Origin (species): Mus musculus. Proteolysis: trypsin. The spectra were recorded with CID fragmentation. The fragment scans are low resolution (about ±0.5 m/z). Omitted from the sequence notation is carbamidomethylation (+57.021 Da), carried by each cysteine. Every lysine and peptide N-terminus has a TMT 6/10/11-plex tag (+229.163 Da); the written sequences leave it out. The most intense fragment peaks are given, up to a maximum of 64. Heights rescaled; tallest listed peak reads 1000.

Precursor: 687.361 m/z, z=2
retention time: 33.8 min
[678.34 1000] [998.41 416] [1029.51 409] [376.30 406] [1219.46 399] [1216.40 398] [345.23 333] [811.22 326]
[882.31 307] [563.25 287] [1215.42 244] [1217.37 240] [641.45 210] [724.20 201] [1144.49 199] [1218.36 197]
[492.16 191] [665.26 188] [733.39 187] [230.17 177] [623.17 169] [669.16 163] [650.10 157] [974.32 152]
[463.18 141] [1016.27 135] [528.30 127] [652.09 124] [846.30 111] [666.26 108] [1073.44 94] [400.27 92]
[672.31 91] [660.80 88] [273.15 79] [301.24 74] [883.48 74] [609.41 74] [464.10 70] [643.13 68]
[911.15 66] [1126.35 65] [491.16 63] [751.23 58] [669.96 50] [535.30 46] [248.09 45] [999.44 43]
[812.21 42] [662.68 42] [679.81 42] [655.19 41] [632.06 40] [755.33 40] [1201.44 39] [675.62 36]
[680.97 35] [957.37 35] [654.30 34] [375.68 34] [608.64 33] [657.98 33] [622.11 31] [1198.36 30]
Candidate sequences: {"DFASTCSK": "99%"}
Elemental formula: C53[13C]8H98N12[15N]2O19S; Calculated mass: 1372.7062 Da; Matched intensity: 51%; Cleavages seen: 7 of 7; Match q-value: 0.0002
Fragment annotation: 345.23 (b1), 376.30 (y1), 463.18 (y2), 492.16 (b2), 535.30 (a3), 563.25 (b3), 623.17 (y3), 650.10 (b4), 678.34 (p-H2O^2+), 724.20 (y4), 733.39 (b5-H2O), 751.23 (b5), 811.22 (y5), 812.21 (y5 isotope), 882.31 (y6), 883.48 (y6 isotope), 911.15 (b6), 998.41 (b7), 999.44 (b7 isotope), 1029.51 (y7)